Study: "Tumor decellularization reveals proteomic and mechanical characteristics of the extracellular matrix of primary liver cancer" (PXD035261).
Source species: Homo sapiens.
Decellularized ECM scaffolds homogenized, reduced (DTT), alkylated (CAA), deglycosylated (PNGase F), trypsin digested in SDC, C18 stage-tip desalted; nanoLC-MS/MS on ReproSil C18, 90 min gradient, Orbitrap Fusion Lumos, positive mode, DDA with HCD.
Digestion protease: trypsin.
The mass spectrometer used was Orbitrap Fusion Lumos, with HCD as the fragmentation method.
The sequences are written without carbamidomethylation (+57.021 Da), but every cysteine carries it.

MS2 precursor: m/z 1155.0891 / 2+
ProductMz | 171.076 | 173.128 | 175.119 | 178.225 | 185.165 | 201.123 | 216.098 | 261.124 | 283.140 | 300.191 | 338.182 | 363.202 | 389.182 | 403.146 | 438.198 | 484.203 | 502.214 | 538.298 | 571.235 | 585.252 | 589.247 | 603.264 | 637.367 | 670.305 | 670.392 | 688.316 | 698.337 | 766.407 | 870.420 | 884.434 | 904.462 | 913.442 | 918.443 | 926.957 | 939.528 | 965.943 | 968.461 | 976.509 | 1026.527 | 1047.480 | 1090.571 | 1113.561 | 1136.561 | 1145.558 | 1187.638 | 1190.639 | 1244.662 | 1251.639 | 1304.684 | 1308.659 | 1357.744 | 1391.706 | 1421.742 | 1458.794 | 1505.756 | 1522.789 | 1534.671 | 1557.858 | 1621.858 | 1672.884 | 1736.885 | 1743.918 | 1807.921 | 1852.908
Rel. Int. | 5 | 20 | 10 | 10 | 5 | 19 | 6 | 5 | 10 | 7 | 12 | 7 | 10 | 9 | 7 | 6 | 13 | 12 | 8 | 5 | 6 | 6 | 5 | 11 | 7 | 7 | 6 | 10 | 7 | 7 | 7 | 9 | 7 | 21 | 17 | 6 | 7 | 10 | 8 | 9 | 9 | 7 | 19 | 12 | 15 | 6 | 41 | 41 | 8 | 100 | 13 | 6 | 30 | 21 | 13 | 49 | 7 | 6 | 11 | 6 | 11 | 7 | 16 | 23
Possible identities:
* VSVN(+0.98)TAN(+0.98)VTLGPQLM(+15.99)EVTVYR (good, 90%)
Precursor error: +0.7 ppm | Share of listed intensity explained: 67% | Backbone bonds with an ion: 14 of 20 | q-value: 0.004 | Protein match: Transmembrane glycoprotein NMB (GPNMB, Q14956) | Protein's organism: Homo sapiens | Measured neutral mass: 2308.164 Da
What each peak is:
173.13 int. VT-CO
175.12 y1
201.12 int. VT
261.12 int. LM(+15.99)
283.14 int. GPQ
300.19 int. VTV
338.18 y2
389.18 int. QLM(+15.99)
403.15 int. N(+0.98)TAN(+0.98)
538.30 y4
637.37 y5
670.31 b7-H2O
688.32 b7
766.41 y6
870.42 b9-H2O
904.46 y16^2+
913.44 y7
1026.53 y8
1187.64 y10-CH4SO
1244.66 y11-CH4SO
1251.64 y10
1308.66 y11
1357.74 y12-CH4SO
1421.74 y12
1458.79 y13-CH4SO
1505.76 y13-NH3
1522.79 y13
1557.86 y14-CH4SO
1621.86 y14
1672.88 y15-CH4SO
1736.89 y15
1743.92 y16-CH4SO
1807.92 y16